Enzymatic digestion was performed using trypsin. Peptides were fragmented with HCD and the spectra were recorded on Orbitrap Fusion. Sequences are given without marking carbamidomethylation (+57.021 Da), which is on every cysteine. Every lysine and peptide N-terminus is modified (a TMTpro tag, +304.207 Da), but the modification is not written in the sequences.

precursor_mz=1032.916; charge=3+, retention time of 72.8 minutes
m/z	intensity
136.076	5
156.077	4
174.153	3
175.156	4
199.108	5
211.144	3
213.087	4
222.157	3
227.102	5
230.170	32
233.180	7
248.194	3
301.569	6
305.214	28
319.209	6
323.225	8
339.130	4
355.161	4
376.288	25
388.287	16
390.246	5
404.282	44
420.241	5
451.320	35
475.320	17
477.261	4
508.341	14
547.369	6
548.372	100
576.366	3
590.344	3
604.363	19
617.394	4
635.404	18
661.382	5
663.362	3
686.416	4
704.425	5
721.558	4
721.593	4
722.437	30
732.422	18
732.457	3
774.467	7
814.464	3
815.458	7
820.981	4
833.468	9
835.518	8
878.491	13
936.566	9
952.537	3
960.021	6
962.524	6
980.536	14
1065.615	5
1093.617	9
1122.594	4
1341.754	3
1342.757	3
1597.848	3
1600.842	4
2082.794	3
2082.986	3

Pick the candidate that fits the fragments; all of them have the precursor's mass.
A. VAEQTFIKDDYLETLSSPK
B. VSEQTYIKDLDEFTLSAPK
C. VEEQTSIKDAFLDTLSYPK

VAEQTFIKDDYLETLSSPK, labeled A. Number of matched b and y ions: 18 for A, 3 for B and 4 for C.

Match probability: 0.99
Fragment assignments: 451.320 -> y1, 548.372 -> y2, 635.404 -> y3, 722.437 -> y4, 835.518 -> y5, 936.566 -> y6, 1065.615 -> y7, 1341.754 -> y9, 404.282 -> b1, 475.320 -> b2, 604.363 -> b3, 732.422 -> b4, 833.468 -> b5, 980.536 -> b6, 1093.617 -> b7, 820.981 -> b9 2+, 878.491 -> b10 2+, 960.021 -> b11 2+, 617.394 -> y3-H2O, 704.425 -> y4-H2O, 815.458 -> b5-H2O, 962.524 -> b6-H2O, 376.288 -> a1, 576.366 -> a3, 952.537 -> a6, 663.362 -> internal KDD, 136.076 -> immonium Y, 305.214 -> cleaved tag, 1342.757 -> y9 13C